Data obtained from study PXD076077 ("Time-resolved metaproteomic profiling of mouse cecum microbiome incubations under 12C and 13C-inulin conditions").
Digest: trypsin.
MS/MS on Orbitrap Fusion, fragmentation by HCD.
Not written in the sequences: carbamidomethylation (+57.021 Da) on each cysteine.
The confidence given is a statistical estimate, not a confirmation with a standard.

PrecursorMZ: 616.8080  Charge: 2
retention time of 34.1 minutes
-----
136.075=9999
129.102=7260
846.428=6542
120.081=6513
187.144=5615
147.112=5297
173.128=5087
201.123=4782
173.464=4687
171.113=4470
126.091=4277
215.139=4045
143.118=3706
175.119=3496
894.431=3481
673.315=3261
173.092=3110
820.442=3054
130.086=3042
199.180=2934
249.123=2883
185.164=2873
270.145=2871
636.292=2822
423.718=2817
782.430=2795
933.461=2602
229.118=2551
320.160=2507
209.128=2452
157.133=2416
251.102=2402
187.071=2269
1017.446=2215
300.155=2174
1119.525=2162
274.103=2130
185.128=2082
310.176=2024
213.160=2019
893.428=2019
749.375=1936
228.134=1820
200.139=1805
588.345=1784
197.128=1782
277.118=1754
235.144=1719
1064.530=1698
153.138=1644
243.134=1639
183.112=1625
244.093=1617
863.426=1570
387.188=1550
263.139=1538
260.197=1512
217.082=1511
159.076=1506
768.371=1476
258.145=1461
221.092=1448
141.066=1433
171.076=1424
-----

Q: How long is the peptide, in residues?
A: 10 residues.

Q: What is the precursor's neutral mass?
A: The value is 1231.601 Da, the product of (m/z − 1.00728) and 2.

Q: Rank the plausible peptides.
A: IGESPLWM(ox)QR [99%]

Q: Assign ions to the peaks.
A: 143.118 (a2), 171.113 (b2), 175.119 (y1), 300.155 (b3), 387.188 (b4), 423.718 (y6++), 636.292 (y4), 749.375 (y5), 782.430 (y6-CH4SO), 846.428 (y6), 933.461 (y7), 1119.525 (y9)

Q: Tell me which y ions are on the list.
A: y1, y4, y5, y6, y7 and y9.

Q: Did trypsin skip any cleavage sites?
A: The peptide contains none.

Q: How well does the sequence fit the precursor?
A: Error in ppm: -0.4 (calculated m/z 616.8082).

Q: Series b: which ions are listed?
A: b2, b3 and b4.